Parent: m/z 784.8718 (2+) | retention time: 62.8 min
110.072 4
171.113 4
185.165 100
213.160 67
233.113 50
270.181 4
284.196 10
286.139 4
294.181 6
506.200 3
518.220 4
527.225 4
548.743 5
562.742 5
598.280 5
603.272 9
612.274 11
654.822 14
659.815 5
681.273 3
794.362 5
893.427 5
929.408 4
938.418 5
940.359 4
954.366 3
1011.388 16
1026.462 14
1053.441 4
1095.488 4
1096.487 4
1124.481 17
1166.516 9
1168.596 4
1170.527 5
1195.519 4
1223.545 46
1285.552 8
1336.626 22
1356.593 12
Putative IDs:
* LVADGSPHC(cam)GTAGIVD | near certain
Modified residues: carbamidomethylation on C9
Monoisotopic mass: 1567.7301 Da
Precursor error: -0.6 ppm
Matched intensity: 77%
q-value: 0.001
Peptide ends: one end was not made by the enzyme
Fragment matches:
| m/z | ion |
|---|---|
| 233.113 | y2 +VD |
| 929.408 | y9 |
| 1026.462 | y10 +P |
| 1170.527 | y12 +GS |
| 1285.552 | y13 +D |
| 1356.593 | y14 +A |
| 213.160 | b2 +LV |
| 284.196 | b3 +A |
| 1095.488 | b11 |
| 1166.516 | b12 +A |
| 1223.545 | b13 +G |
| 612.274 | b13 2+ |
| 1336.626 | b14 +I |
| 603.272 | b13-H2O 2+ |
| 659.815 | b14-H2O 2+ |
| 185.165 | a2 |
| 171.113 | internal-VA |
| 270.181 | internal-GIV |
| 286.139 | internal-VAD |
| 110.072 | imm H |
| 1096.487 | b11 13C |

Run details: organism=Nematostella vectensis. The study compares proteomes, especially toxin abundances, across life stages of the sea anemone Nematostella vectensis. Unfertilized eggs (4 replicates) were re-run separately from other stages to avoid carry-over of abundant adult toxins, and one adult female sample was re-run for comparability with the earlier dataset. The peptides come from proteins digested with trypsin. The measurements used Q Exactive as the mass spectrometer and HCD for fragmentation.